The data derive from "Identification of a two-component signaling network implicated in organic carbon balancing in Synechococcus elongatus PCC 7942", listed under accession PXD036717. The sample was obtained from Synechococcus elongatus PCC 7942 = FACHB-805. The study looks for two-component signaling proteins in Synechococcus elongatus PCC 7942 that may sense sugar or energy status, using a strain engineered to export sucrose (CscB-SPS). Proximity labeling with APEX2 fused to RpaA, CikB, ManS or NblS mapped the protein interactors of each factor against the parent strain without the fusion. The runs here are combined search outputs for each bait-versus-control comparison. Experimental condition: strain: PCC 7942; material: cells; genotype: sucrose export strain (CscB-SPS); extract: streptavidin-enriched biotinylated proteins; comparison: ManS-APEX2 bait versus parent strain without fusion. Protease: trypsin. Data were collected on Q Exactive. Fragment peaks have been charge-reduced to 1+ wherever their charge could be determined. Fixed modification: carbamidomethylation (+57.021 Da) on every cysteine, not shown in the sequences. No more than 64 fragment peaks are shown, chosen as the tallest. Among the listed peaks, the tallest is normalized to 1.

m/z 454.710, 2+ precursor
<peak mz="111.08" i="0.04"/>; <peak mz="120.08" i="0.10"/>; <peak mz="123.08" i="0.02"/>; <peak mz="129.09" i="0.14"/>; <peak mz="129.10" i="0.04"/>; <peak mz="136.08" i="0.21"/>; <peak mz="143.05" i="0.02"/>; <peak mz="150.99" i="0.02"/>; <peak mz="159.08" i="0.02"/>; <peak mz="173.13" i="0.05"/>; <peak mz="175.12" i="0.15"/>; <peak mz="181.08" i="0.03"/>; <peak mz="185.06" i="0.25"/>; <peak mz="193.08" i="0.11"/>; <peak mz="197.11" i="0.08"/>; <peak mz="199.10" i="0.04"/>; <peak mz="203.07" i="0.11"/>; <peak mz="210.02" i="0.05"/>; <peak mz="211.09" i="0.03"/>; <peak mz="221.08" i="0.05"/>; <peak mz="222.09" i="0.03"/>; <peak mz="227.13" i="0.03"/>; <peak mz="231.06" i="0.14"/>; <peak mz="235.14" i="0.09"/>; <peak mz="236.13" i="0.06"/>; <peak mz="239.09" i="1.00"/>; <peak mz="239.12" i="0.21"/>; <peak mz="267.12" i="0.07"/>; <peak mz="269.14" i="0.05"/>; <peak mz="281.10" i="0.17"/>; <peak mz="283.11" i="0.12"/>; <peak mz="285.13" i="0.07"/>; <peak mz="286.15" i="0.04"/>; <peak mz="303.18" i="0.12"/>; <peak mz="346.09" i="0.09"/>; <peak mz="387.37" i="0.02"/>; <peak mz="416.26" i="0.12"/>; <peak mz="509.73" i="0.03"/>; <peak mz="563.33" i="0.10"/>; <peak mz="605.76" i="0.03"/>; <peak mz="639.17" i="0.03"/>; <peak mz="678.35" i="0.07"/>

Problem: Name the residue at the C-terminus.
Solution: It is arginine (R).

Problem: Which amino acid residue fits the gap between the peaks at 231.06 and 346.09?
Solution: The separation is 115.03, consistent with aspartate (D) at residue mass 115.03.

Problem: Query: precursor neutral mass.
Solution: First m/z − 1.00728, then × 2: 907.405 Da.

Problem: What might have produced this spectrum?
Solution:
1) DDDFIQR [very high, 99%]

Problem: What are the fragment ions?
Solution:
imm F 120.08
y1+ 175.12
a2+ 203.07
b2+ 231.06
y2-NH3+ 286.15
y2+ 303.18
b3+ 346.09
y3+ 416.26
y4+ 563.33
y5+ 678.35

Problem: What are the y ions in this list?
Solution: y1, y2, y3, y4 and y5.

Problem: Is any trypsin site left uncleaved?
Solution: No site was missed.